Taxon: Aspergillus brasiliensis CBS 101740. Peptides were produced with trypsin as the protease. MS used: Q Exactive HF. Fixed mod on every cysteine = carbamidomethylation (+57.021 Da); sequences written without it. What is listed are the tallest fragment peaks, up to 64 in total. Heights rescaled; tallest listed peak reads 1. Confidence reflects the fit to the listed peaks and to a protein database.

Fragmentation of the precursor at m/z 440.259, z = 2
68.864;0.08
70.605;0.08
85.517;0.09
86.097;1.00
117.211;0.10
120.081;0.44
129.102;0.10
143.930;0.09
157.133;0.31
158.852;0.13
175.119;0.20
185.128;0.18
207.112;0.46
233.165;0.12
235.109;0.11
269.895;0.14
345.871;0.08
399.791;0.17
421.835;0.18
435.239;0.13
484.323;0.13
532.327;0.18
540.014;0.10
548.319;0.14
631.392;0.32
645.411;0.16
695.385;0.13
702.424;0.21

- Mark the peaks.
  y1 (175.119), y3 (435.239), y4 (548.319), y5 (695.385), b2 (185.128), y4-CH4SO (484.323), y5-CH4SO (631.392), y6-CH4SO (702.424), a2 (157.133), immonium L/I (86.097), immonium F (120.081)

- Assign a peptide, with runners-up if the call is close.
  - LAFLM[Oxidation]LR, good

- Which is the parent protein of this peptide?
  Aspartate--tRNA ligase, cytoplasmic (ASPBRDRAFT_123323, A0A1L9ULU7), residues 117 to 123.

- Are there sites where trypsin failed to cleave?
  There are none.